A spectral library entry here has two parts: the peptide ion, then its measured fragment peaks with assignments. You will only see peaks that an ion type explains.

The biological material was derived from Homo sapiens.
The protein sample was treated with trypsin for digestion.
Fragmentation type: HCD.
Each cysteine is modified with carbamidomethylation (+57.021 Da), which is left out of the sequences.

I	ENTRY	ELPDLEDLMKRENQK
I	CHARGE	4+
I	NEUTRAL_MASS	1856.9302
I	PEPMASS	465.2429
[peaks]
[101.072 6.6] [immonium Q]
[102.056 33.9] [a1]
[104.054 15.8] [immonium M]
[129.103 76.1] [y1-H2O]
[130.087 32.1] [y1-NH3]
[147.114 58.8] [y1]
[185.093 31.7] [internal-PD-CO]
[201.124 59.4] [internal-DL-CO]
[213.088 49.5] [internal-PD]
[215.140 92.7] [a2]
[217.083 5.6] [internal-ED-CO]
[225.124 14.4] [b2-H2O]
[229.119 22.6] [internal-DL]
[243.136 20.9] [b2]
[245.078 11.5] [internal-ED]
[258.146 5.1] [y2-NH3]
[326.171 9.6] [internal-LPD]
[349.531 24.0] [y8^3+]
[401.732 11.5] [y6^2+]
[404.711 100.0] [y13^4+]
[404.960 78.0] [y13^4+ iso1]
[455.219 6.0] [b4]
[467.254 21.9] [y7^2+]
[468.584 11.0] [y11^3+]
[506.925 9.9] [y12^3+]
[523.797 19.6] [y8^2+]
[539.276 99.1] [y13^3+]
[570.241 14.8] [internal-PDLED]
[572.794 11.7] [y9-NH3^2+]
[581.309 37.2] [y9^2+]
[636.829 20.3] [y10-H2O^2+]
[637.318 14.8] [y10-NH3^2+]
[645.830 37.2] [y10^2+]
[657.334 6.0] [y5-NH3]
[702.376 35.8] [y11^2+]
[751.372 21.5] [y12-NH3^2+]
[759.887 66.4] [y12^2+]
Reliability: 99%

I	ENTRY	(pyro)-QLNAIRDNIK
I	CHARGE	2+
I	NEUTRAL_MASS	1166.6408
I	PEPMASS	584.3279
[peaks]
[84.045 9.9] [a1]
[84.081 24.3] [immonium K-NH3]
[86.097 100.0] [immonium L/I]
[87.056 8.3] [immonium N]
[88.040 6.2] [immonium D]
[101.072 7.3] [immonium Q]
[112.088 3.5] [immonium R-NH3]
[129.102 62.4] [y1-H2O]
[130.086 28.2] [y1-NH3]
[147.113 68.8] [y1]
[197.129 9.3] [a2]
[260.198 10.7] [y2]
[339.166 29.6] [b3]
[374.238 12.8] [y3]
[410.204 16.8] [b4]
[472.272 9.5] [y8^2+]
[499.267 3.8] [internal-IRDN]
[575.820 16.2] [p-NH3^2+]
[645.370 7.6] [y5]
[679.392 3.8] [b6]
[741.425 3.6] [y6-NH3]
[758.456 8.1] [y6]
[794.417 18.5] [b7]
[908.456 43.9] [b8]
[1021.538 29.4] [b9]
Reliability: 99%

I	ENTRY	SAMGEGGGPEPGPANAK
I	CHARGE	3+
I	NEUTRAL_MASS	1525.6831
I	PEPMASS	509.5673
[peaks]
[127.087 4.9] [internal-GP-CO]
[129.102 4.6] [y1-H2O]
[131.081 16.0] [a2]
[147.113 3.0] [y1]
[155.081 10.2] [internal-GP]
[159.076 10.6] [b2]
[187.071 3.0] [internal-GE]
[189.069 2.4] [internal-MG]
[199.107 6.0] [internal-PE-CO]
[218.150 3.9] [y2]
[227.102 22.6] [internal-PE]
[244.091 3.2] [internal-GEG]
[250.644 4.2] [y5^2+]
[283.140 2.8] [internal-PAN]
[284.124 7.8] [internal-GPE]
[290.117 3.1] [b3]
[318.110 3.5] [internal-MGE]
[323.171 4.6] [internal-PGPA]
[327.681 43.5] [y7^2+]
[332.191 5.9] [y3]
[341.144 2.2] [internal-GGPE]
[354.177 3.1] [internal-PANA]
[431.723 6.9] [y9-H2O^2+]
[500.282 25.1] [y5]
[526.262 5.3] [y12^2+]
[540.280 2.5] [y6-NH3]
[557.304 28.4] [y6]
[629.234 16.3] [b8-H2O]
[637.332 4.8] [y7-NH3]
[647.244 11.3] [b8]
[654.356 100.0] [y7]
[765.387 7.0] [y8-H2O]
[880.451 2.5] [y9]
Reliability: 99%

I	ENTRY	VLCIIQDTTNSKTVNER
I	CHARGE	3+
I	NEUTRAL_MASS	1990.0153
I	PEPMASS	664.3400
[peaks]
[101.071 30.1] [immonium Q]
[102.055 22.9] [immonium E]
[112.087 7.3] [immonium R-NH3]
[133.043 78.1] [immonium C(cam)]
[158.092 13.4] [y1-NH3]
[175.119 100.0] [y1]
[185.165 97.0] [a2]
[213.160 30.1] [b2]
[373.190 35.3] [b3]
[387.205 17.4] [internal-LCI]
[418.204 21.0] [y3]
[517.276 24.8] [y4]
[575.295 19.8] [y10^2+]
[618.319 45.4] [y5]
[688.324 30.9] [y12-NH3^2+]
[696.838 20.4] [y12^2+]
[746.409 20.5] [y6]
[753.379 26.4] [y13^2+]
[833.447 29.4] [y7]
[947.493 39.9] [y8]
[1048.530 22.5] [y9]
[1149.596 29.1] [y10]
[1264.613 39.8] [y11]
[1392.659 21.6] [y12]
Reliability: 90%

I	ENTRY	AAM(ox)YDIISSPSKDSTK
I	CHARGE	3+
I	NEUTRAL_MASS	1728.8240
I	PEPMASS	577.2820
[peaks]
[115.087 19.4] [a2]
[129.102 100.0] [y1-H2O]
[130.086 11.4] [y1-NH3]
[136.076 26.9] [immonium Y]
[143.081 13.7] [b2]
[147.113 16.0] [y1]
[226.119 7.8] [b3-CH4SO]
[290.117 7.0] [b3]
[313.188 4.4] [internal-PSK]
[335.193 4.7] [y3]
[381.702 11.4] [y7^2+]
[392.182 7.2] [internal-YDI]
[426.131 9.3] [internal-M(ox)YD]
[450.217 4.9] [y4]
[515.245 4.8] [internal-PSKDS]
[571.276 4.1] [p-H2O^3+]
[665.345 6.5] [y6]
[762.398 23.6] [y7]
[849.429 9.1] [y8]
[936.460 24.1] [y9]
[1049.554 8.0] [y10]
Reliability: 99%